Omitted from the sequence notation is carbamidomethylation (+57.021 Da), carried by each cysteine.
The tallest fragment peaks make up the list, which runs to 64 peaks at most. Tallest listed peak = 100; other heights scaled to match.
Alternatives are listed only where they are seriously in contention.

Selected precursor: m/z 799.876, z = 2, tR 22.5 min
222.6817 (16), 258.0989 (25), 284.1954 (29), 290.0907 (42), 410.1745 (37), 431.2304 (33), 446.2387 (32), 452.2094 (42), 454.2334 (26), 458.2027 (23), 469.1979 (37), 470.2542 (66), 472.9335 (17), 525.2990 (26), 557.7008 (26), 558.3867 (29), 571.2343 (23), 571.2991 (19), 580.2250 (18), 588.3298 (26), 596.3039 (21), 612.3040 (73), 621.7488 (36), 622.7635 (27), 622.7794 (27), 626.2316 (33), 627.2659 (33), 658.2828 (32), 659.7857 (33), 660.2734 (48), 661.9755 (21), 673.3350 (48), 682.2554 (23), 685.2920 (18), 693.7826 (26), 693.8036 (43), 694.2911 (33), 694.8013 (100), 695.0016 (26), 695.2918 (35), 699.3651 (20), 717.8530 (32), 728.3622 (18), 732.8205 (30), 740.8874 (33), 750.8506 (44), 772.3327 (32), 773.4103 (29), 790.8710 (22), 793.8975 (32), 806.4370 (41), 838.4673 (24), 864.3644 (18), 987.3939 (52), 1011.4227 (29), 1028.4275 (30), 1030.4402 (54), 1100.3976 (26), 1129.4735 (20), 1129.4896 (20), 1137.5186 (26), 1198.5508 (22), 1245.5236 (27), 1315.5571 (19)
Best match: VLAADTQQCGDGVHK
Confidence in the match: 99%
Also possible: none close
PTMs: only the fixed ones
Calculated monoisotopic mass: 1597.7519 Da
Explained intensity: 24%
Backbone bonds with an ion: 8 of 14
Peptide ends: one end was not made by the enzyme
Identified fragments:
y6: 612.3040
y7: 772.3327
y9: 1028.4275
y10: 1129.4896
y11 2+: 622.7635
y12: 1315.5571
y12 2+: 658.2828
y13 2+: 693.8036
b3: 284.1954
b5: 470.2542
b6: 571.2991
b7: 699.3651
y9-NH3: 1011.4227
y13-NH3 2+: 685.2920
precursor-H2O 2+: 790.8710

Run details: Recorded for this sample: organism: Macaca fascicularis; material: sperm. The proteins had been digested by trypsin. The experiment used timsTOF Pro as its mass spectrometer.